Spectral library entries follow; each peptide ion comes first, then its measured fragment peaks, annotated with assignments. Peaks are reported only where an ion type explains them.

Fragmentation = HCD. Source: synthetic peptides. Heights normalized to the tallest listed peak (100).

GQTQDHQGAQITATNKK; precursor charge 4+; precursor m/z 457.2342
129.066/7 int(GA)
169.061/19 b2-NH3
186.087/24 b2
230.114/3 int(QT)
281.171/3 y5++
287.135/3 b3
331.695/12 y6++
388.237/5 y7++
432.905/3 y12+++
452.266/3 y8++
452.732/27 p-H2O++++
452.979/47 p-NH3++++
453.196/3 b9-H2O++
453.229/35 p-NH3++++ 13C
453.692/3 b9-NH3++
462.203/4 b9++
471.248/6 y13+++
490.298/14 y4
513.934/5 y14+++
516.298/4 y10++
517.226/13 b10-H2O++
517.721/12 b10-NH3++
526.231/4 b10++
547.617/100 y15+++
561.336/34 y5
571.814/2 y11-NH3++
573.768/3 b11-H2O++
580.326/4 y11++
648.856/3 y12++
662.383/40 y6
706.368/9 y13++
775.468/9 y7
Probability correct: 0.98

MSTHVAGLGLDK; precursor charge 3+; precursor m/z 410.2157
104.053/3 immonium M
110.071/2 immonium H
129.102/1 y1-H2O
130.086/1 y1-NH3
143.118/1 int(VA-CO)
147.112/3 y1
171.112/1 int(VA)
191.084/3 a2
219.079/2 b2
237.134/1 int(HV)
239.113/2 int(TH)
262.139/4 y2
278.630/3 b5++
308.134/1 int(STH-H2O)
314.148/1 b6++
326.145/6 int(STH)
375.227/1 y3
404.213/1 p-H2O+++
404.541/4 p-NH3+++
425.213/5 int(STHV)
429.191/1 a4
432.244/12 y4
455.260/21 y9++
457.185/6 b4
505.784/13 y10++
540.295/7 y11-H2O++
549.300/100 y11++
556.253/2 b5
602.349/13 y6
673.386/18 y7
684.311/3 b7
772.454/8 y8
909.513/1 y9
Probability correct: 0.99